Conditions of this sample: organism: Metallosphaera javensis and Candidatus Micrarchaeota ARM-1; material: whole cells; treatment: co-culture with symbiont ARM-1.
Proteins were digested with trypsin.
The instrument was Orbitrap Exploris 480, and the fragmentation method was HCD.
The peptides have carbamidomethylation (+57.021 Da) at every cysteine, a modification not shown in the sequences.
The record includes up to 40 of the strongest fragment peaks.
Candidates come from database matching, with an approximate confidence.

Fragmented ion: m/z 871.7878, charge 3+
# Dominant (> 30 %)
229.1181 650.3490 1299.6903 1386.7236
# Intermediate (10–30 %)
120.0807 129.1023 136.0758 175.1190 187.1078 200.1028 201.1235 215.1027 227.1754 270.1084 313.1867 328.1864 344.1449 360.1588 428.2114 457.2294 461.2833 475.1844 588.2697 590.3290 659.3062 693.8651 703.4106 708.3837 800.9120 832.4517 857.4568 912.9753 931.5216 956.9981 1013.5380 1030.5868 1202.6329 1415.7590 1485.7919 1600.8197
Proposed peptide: IDVEMLAQIDVSPGDVVEIEGTRK (confidence 99%)
Modified residues: none
Calculated monoisotopic mass: 2612.3367 Da
Precursor mass error: +1.8 ppm
Matched intensity: 89%
Observed mass: 2612.342 Da
Residues whose order the peaks leave open: I1-D2, A7-Q8, G14-D15, G21-K24
Fragment matches: 129.1023: y1-H2O | 187.1078: internal-VS | 200.1028: internal-AQ | 201.1235: a2 | 215.1027: internal-DV | 229.1181: b2 | 270.1084: internal-PGD | 313.1867: internal-LAQ | 328.1864: b3 | 344.1449: internal-DVE | 360.1588: internal-VEM | 428.2114: internal-AQID | 457.2294: b4 | 461.2833: y4 | 475.1844: internal-DVEM | 588.2697: b5 | 590.3290: y5 | 650.3490: y12^2+ | 693.8651: y13^2+ | 703.4106: y6 | 800.9120: y15^2+ | 832.4517: y7 | 857.4568: y16^2+ | 912.9753: y17-NH3^2+ | 931.5216: y8 | 956.9981: y18^2+ | 1013.5380: b9 | 1030.5868: y9 | 1202.6329: y11 | 1299.6903: y12 | 1386.7236: y13 | 1485.7919: y14 | 1600.8197: y15